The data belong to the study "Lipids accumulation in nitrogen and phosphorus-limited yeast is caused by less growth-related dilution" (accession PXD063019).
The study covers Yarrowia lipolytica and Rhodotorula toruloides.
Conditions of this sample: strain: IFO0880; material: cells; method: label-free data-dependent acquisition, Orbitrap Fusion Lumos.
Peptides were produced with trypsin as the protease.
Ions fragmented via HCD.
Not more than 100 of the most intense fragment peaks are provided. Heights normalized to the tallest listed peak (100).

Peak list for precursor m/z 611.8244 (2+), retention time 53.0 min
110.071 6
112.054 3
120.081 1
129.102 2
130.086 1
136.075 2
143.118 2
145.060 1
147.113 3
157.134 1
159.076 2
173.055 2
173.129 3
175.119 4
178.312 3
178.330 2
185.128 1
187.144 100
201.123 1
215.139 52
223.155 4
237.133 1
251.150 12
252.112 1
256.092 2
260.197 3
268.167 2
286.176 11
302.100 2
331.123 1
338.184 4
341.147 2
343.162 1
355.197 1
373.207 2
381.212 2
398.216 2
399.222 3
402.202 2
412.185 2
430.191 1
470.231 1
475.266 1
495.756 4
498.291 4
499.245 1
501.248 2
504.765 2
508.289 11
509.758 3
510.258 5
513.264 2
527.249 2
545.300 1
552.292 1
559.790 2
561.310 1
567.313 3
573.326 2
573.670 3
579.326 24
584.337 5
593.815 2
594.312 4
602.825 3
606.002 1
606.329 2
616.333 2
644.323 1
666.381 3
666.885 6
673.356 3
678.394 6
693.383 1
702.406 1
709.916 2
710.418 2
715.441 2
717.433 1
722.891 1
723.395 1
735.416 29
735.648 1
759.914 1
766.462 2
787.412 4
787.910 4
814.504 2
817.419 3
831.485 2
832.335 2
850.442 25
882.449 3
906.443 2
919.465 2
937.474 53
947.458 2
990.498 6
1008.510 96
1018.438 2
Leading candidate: TLASDGVAGLYR (confidence 0.99)
Modified residues: none
Elemental formula: C53H87N15O18
Theoretical neutral mass: 1221.6354 Da
Cleavages seen: 9 of 11
Observed mass: 1221.634 Da
Stretches of unproven order: T1-L2, G9-L10
Assigned peaks:
136.075,imm. Y
145.060,DG-CO internal
157.134,LA-CO internal
159.076,AS internal
173.055,DG internal
175.119,y1
185.128,LA internal
187.144,a2
215.139,b2
268.167,b3-H2O
286.176,b3
331.123,ASDG internal
338.184,y2
343.162,DGVA internal
355.197,b4-H2O
373.207,b4
495.756,y10-H2O++
508.289,y4
527.249,b6-H2O
552.292,y11-H2O++
579.326,y5
602.825,precursor-H2O++
616.333,a7
644.323,b7
678.394,y6
735.416,y7
850.442,y8
919.465,y9-H2O
937.474,y9
990.498,y10-H2O
1008.510,y10